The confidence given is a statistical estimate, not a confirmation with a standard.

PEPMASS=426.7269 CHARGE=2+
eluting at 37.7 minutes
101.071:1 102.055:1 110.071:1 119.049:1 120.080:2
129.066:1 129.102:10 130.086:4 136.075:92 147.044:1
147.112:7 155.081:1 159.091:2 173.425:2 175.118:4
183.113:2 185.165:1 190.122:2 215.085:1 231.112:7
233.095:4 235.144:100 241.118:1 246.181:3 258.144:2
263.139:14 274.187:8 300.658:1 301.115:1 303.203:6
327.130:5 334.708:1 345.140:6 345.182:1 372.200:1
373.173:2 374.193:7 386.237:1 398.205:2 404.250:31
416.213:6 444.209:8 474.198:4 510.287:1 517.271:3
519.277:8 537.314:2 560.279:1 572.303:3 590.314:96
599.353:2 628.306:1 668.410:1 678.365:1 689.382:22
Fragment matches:
ion	m/z
y1	147.112
y2	246.181
y3	303.203
y4	404.250
y5	519.277
y6	590.314
y7	689.382
b2	263.139
y1-H2O	129.102
y1-NH3	130.086
y4-H2O	386.237
y6-H2O	572.303
a2	235.144
int(TGV)	258.144
int(ADTG)	345.140
int(DTGV)	373.173
immonium Y	136.075
Proposed sequence: YVADTGVK 0.99
Modifications: none
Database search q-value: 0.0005
Observed mass: 851.439 Da

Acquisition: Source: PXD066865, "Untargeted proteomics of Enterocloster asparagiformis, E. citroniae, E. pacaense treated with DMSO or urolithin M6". Sample conditions: material: cell lysate; treatment: vehicle (DMSO); time: 4 h. The proteins had been digested by trypsin. Instrument: Orbitrap Fusion.